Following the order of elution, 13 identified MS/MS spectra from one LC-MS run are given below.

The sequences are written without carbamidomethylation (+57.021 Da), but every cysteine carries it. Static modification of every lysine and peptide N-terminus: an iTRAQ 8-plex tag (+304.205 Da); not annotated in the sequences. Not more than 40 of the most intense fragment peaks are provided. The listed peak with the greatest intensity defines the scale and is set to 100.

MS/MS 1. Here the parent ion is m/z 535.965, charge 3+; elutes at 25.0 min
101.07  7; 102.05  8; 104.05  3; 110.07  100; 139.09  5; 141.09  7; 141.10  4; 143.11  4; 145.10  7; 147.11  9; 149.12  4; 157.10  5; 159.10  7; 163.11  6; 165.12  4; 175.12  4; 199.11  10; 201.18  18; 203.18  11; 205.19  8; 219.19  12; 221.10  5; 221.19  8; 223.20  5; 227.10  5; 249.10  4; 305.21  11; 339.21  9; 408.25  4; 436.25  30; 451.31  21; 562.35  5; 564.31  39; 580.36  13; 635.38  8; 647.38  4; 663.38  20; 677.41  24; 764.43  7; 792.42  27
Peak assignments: 451.31 -> y1, 580.36 -> y2, 677.41 -> y3, 339.21 -> y3^2, 436.25 -> b1, 564.31 -> b2, 663.38 -> b3, 792.42 -> b4, 562.35 -> y2-H2O, 408.25 -> a1, 635.38 -> a3, 764.43 -> a4, 199.11 -> internal PE-CO, 227.10 -> internal PE, 101.07 -> Imm-Q, 102.05 -> Imm-E, 104.05 -> Imm-M, 110.07 -> Imm-H, 305.21 -> whole tag
Call: MQVEHPEK
Match confidence: high, 99%

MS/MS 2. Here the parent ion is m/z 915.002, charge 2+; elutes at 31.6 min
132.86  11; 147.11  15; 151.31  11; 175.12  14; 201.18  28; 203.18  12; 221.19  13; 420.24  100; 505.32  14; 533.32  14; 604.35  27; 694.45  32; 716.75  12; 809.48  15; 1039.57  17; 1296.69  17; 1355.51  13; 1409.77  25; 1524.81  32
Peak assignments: 175.12 -> y1, 694.45 -> y3, 809.48 -> y4, 1039.57 -> y6, 1296.69 -> y8, 1409.77 -> y9, 420.24 -> b1, 533.32 -> b2, 604.35 -> b3, 505.32 -> a2
Call: DIAWTEDSKR
Match confidence: high, 99%

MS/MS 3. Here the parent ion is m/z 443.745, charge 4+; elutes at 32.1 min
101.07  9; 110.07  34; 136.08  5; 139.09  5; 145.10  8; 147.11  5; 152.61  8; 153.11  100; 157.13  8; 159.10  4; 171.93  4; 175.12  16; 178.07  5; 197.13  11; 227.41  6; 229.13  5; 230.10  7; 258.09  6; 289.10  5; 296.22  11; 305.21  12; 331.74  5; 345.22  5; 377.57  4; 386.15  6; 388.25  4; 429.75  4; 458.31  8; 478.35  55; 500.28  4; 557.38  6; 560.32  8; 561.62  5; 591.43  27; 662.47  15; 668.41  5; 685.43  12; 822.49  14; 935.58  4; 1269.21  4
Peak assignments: 175.12 -> y1, 345.22 -> y3, 458.31 -> y4, 557.38 -> y5, 685.43 -> y6, 822.49 -> y7, 935.58 -> y8, 229.13 -> y2-NH3, 668.41 -> y6-NH3, 386.15 -> internal PCQ, 101.07 -> Imm-Q, 110.07 -> Imm-H
Call: M(+15.99)PCQLHQVIVAR
Match confidence: high, 99%

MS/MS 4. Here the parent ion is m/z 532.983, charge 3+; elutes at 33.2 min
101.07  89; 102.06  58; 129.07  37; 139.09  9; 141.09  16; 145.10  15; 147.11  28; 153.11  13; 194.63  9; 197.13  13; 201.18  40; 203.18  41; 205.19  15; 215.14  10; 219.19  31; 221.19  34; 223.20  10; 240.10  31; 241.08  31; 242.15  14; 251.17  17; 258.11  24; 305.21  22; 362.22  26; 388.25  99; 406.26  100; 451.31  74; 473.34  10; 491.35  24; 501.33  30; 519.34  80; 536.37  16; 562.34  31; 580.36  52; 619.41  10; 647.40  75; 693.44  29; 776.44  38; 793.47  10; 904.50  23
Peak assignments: 451.31 -> y1, 580.36 -> y2, 693.44 -> y3, 406.26 -> b1, 519.34 -> b2, 647.40 -> b3, 776.44 -> b4, 904.50 -> b5, 562.34 -> y2-H2O, 501.33 -> b2-H2O, 491.35 -> a2, 619.41 -> a3, 240.10 -> internal QE-H2O, 242.15 -> internal LQ, 258.11 -> internal QE, 101.07 -> Imm-Q, 102.06 -> Imm-E
Call: TLQEQLEK
Match confidence: high, 99%

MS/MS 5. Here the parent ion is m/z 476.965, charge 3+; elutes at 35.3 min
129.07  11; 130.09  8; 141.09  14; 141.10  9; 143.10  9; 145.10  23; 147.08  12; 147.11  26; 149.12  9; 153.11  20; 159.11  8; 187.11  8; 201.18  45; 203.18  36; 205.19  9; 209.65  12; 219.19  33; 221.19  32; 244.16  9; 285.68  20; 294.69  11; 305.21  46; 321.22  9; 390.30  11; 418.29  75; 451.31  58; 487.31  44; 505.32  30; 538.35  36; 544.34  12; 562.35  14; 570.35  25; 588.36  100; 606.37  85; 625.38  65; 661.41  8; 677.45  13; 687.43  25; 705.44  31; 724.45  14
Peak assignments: 451.31 -> y1, 538.35 -> y2, 625.38 -> y3, 724.45 -> y4, 418.29 -> b1, 505.32 -> b2, 606.37 -> b3, 705.44 -> b4, 487.31 -> b2-H2O, 588.36 -> b3-H2O, 687.43 -> b4-H2O, 390.30 -> a1, 677.45 -> a4, 159.11 -> internal VS-CO, 187.11 -> internal VS, 305.21 -> whole tag
Call: ISTVVSSK
Match confidence: high, 99%

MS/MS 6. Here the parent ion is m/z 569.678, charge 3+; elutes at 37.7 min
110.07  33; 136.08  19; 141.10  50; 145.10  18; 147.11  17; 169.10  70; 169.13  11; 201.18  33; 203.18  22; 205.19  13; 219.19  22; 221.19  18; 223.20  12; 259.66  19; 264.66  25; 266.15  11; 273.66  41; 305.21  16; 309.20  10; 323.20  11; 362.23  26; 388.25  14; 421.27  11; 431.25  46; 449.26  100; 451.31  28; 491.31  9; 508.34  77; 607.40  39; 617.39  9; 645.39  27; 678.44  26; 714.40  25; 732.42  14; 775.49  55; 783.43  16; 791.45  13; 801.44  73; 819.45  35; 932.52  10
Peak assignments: 451.31 -> y1, 508.34 -> y2, 607.40 -> y3, 678.44 -> y4, 775.49 -> y5, 388.25 -> y5^2, 362.23 -> b1, 449.26 -> b2, 645.39 -> b4, 732.42 -> b5, 819.45 -> b6, 932.52 -> b7, 491.31 -> y2-NH3, 431.25 -> b2-H2O, 714.40 -> b5-H2O, 801.44 -> b6-H2O, 421.27 -> a2, 617.39 -> a4, 791.45 -> a6, 169.10 -> internal PA, 305.21 -> whole tag
Call: GSPVSSLPAVGK
Match confidence: high, 99%

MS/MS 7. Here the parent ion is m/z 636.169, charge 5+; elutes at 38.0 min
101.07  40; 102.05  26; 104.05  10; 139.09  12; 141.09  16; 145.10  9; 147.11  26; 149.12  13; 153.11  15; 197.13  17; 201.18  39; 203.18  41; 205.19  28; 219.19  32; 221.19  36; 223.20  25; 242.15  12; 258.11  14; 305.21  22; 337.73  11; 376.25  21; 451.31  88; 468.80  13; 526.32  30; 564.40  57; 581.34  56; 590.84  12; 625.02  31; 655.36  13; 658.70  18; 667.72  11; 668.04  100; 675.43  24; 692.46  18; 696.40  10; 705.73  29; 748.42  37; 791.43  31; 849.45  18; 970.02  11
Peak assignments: 451.31 -> y1, 564.40 -> y2, 692.46 -> y3, 376.25 -> b1, 468.80 -> b3^2, 526.32 -> b4^2, 590.84 -> b5^2, 655.36 -> b6^2, 581.34 -> b7^3, 625.02 -> b8^3, 668.04 -> b9^3, 705.73 -> b10^3, 748.42 -> b11^3, 791.43 -> b12^3, 675.43 -> y3-NH3, 242.15 -> internal IQ, 258.11 -> internal QE, 101.07 -> Imm-Q, 102.05 -> Imm-E, 104.05 -> Imm-M, 305.21 -> whole tag
Call: AQKDEEKMEIQEIQLK
Match confidence: high, 99%

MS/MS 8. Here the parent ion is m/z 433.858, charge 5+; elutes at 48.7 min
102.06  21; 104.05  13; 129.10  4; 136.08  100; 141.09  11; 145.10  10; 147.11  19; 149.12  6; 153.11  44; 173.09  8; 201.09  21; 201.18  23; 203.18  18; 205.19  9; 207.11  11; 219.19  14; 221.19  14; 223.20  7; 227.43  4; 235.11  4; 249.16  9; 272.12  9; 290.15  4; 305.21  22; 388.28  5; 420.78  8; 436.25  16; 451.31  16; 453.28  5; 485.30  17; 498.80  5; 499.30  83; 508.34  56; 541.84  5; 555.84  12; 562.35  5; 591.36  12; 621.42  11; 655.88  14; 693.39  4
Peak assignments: 451.31 -> y1, 508.34 -> y2, 621.42 -> y3, 436.25 -> b1, 499.30 -> b3^2, 555.84 -> b4^2, 591.36 -> b5^2, 655.88 -> b6^2, 173.09 -> internal AE-CO, 201.09 -> internal AE, 207.11 -> internal AY-CO, 235.11 -> internal AY, 272.12 -> internal AEA, 102.06 -> Imm-E, 104.05 -> Imm-M, 136.08 -> Imm-Y, 305.21 -> whole tag
Call: MKEIAEAYLGK
Match confidence: high, 99%

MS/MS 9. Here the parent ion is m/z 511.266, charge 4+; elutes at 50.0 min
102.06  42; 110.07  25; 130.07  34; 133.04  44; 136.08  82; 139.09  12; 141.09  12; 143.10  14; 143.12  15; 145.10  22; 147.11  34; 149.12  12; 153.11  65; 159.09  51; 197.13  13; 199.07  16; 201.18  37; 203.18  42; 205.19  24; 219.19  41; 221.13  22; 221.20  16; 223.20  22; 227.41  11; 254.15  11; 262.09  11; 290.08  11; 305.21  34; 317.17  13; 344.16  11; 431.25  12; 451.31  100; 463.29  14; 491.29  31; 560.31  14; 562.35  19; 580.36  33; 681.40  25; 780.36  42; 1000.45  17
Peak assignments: 451.31 -> y1, 580.36 -> y2, 681.40 -> y3, 491.29 -> b1, 780.36 -> b3, 1000.45 -> b5, 562.35 -> y2-H2O, 102.06 -> Imm-E, 133.04 -> Imm-C(cam), 136.08 -> Imm-Y, 159.09 -> Imm-W, 305.21 -> whole tag
Call: WCEYGLTFTEK
Match confidence: high, 99%

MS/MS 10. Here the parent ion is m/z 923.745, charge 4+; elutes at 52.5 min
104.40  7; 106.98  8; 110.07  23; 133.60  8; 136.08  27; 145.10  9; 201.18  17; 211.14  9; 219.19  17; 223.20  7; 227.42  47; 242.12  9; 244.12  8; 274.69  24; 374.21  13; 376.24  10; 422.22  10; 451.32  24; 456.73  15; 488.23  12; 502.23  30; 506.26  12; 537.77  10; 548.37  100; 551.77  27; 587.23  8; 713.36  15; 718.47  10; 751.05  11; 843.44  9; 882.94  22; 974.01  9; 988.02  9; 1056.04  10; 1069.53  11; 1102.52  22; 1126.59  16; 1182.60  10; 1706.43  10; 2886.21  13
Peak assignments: 451.32 -> y1, 548.37 -> y2, 274.69 -> y2^2, 718.47 -> y4, 422.22 -> b5^2, 502.23 -> b6^2, 1102.52 -> b7, 551.77 -> b7^2, 882.94 -> b13^2, 988.02 -> b15^2, 1069.53 -> b16^2, 713.36 -> b16^3, 751.05 -> b17^3, 1182.60 -> b18^2, 211.14 -> internal PL, 374.21 -> internal PLY, 110.07 -> Imm-H, 136.08 -> Imm-Y
Call: AQSHDCVPVLSEHPLYILYTSGTTGLPK
Match confidence: fairly high, 90%

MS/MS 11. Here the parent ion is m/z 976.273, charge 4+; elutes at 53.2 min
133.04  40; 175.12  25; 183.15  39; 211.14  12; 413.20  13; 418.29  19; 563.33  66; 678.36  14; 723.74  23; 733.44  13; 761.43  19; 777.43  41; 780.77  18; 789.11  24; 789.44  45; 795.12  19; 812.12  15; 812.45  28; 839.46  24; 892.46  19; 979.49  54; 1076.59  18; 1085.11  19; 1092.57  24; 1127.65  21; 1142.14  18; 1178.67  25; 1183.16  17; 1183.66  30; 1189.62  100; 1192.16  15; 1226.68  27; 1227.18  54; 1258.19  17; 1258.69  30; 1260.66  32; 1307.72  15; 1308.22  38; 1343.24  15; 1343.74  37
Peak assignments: 175.12 -> y1, 563.33 -> y4, 678.36 -> y5, 777.43 -> y6, 892.46 -> y7, 979.49 -> y8, 1092.57 -> y9, 1189.62 -> y10, 1260.66 -> y11, 418.29 -> b1, 733.44 -> b4, 1085.11 -> b18^2, 723.74 -> b18^3, 761.43 -> b19^3, 1192.16 -> b20^2, 795.12 -> b20^3, 1076.59 -> b18-NH3^2, 1183.16 -> b20-H2O^2, 1183.66 -> b20-NH3^2, 183.15 -> internal PL-CO, 211.14 -> internal PL, 413.20 -> internal PLSD, 133.04 -> Imm-C(cam)
Call: LTVDRESAQVLRPGSPASLTCVAPLSDVDFQLR
Match confidence: fairly high, 90%

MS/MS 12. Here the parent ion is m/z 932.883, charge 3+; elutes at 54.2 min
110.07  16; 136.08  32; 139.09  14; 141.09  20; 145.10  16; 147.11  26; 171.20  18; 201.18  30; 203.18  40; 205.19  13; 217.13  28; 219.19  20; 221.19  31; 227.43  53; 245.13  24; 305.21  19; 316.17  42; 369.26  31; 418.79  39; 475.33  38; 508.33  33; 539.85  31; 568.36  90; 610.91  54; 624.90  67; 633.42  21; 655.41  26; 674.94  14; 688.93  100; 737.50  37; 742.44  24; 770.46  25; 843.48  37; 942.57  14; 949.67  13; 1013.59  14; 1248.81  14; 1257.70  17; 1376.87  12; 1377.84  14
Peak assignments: 508.33 -> y2, 655.41 -> y3, 742.44 -> y4, 843.48 -> y5, 942.57 -> y6, 1013.59 -> y7, 1257.70 -> y9, 737.50 -> b1, 369.26 -> b1^2, 418.79 -> b2^2, 949.67 -> b3, 475.33 -> b3^2, 539.85 -> b4^2, 568.36 -> b5^2, 1248.81 -> b6, 624.90 -> b6^2, 1376.87 -> b7, 688.93 -> b7^2, 770.46 -> b8^2, 217.13 -> internal PF-CO, 245.13 -> internal PF, 316.17 -> internal PFA, 136.08 -> Imm-Y, 305.21 -> whole tag
Call: KVLEGLQYPFAVTSFGK
Match confidence: high, 99%

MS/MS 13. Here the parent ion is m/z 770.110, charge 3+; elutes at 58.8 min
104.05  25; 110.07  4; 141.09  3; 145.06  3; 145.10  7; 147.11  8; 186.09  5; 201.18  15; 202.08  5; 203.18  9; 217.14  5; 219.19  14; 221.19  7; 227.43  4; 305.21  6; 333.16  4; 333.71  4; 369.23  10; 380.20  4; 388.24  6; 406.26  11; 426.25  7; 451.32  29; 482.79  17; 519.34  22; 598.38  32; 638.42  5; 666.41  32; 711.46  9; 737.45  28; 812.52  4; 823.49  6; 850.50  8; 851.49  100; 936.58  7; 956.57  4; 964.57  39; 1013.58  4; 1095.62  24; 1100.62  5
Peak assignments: 451.32 -> y1, 598.38 -> y2, 711.46 -> y3, 812.52 -> y4, 956.57 -> y6, 1013.58 -> y7, 1100.62 -> y8, 406.26 -> b1, 519.34 -> b2, 666.41 -> b3, 737.45 -> b4, 851.49 -> b5, 964.57 -> b6, 1095.62 -> b7, 638.42 -> a3, 823.49 -> a5, 936.58 -> a6, 145.06 -> internal SG, 186.09 -> internal AN, 202.08 -> internal SGG, 104.05 -> Imm-M, 305.21 -> whole tag
Call: TLFANIMLSGGSTLFK
Match confidence: high, 99%

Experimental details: The sample is from Capra hircus. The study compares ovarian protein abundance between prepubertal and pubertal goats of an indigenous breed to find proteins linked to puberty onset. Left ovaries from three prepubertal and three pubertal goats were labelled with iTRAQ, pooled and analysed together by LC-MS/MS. Conditions of this sample: strain: Anhui white goat; material: ovary; itraq mix: prepubertal and pubertal ovaries. Protease for the digest: trypsin. What were the spectra measured on? Q Exactive HF.